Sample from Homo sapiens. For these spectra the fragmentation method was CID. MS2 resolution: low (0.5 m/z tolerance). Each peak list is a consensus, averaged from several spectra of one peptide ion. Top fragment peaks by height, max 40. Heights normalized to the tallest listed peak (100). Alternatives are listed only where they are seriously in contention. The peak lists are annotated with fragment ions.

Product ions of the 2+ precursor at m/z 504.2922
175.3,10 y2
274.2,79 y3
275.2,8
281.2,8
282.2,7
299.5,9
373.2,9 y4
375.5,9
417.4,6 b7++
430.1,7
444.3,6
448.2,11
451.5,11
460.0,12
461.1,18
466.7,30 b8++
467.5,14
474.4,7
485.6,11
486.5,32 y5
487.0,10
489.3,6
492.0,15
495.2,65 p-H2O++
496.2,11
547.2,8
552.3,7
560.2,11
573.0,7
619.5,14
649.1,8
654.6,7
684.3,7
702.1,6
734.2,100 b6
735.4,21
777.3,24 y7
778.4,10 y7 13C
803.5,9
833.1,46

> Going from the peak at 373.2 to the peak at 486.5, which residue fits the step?
Peak-to-peak difference 113.3; matches leucine or isoleucine (L/I), residue mass 113.1.

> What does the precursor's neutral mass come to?
Result 1006.570 Da; calc: (m/z − 1.00728) × 2.

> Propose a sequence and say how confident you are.
TEYKLVVVG (very strong, 99%)

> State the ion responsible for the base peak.
The annotation at m/z 734.2 is b6, which stands for the first 6 residues (TEYKLV), charge 1+.